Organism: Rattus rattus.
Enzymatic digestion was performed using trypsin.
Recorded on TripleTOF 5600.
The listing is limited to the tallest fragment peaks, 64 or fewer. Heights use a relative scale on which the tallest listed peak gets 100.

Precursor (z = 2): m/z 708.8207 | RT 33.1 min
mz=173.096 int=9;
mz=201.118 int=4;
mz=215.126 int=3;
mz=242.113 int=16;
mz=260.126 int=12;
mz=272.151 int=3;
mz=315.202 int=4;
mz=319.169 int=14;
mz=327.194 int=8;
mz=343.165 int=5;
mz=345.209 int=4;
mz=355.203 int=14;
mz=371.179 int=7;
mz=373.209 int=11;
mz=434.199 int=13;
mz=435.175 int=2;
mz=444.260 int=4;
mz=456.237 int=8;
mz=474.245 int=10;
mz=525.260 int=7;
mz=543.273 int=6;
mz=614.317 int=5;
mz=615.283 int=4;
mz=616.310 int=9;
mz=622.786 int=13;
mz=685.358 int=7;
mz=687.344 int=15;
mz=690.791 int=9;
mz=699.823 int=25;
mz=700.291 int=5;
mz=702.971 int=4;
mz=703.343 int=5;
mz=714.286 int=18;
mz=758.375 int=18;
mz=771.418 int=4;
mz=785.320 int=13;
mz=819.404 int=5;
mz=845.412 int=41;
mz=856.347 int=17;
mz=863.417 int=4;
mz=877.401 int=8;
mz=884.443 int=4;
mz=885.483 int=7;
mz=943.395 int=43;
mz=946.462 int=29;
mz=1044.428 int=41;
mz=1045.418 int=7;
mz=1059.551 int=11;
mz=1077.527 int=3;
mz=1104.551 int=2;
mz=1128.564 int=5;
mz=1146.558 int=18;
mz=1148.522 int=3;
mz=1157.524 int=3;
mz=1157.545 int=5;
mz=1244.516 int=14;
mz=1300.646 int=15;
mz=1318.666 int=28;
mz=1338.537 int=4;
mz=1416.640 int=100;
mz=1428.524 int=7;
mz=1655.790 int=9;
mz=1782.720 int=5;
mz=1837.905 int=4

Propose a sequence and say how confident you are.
{"TASLTSAAS[Phospho]IDGSR": 0.99}

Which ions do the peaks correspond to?
1416.640 [p], 943.395 [y9], 1044.428 [y10], 845.412 [y9-H3PO4], 946.462 [y10-H3PO4], 699.823 [p-H2O++], 758.375 [y8-H3PO4], 1146.558 [y12-H3PO4], 714.286 [y6], 856.347 [y8], 242.113 [b3-H2O], 687.344 [y7-H3PO4], 319.169 [y3], 355.203 [b4-H2O], 622.786 [y12++], 434.199 [y4], 785.320 [y7], 260.126 [b3], 1059.551 [y11-H3PO4], 373.209 [b4], 173.096 [b2], 616.310 [y6-H3PO4], 456.237 [b5-H2O], 685.358 [b8-H2O], 885.483 [b10-H3PO4], 543.273 [b6-H2O], 614.317 [b7-H2O], 1157.524 [y11]

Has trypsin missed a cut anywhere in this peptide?
The peptide contains none.

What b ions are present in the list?
b2, b3 and b4.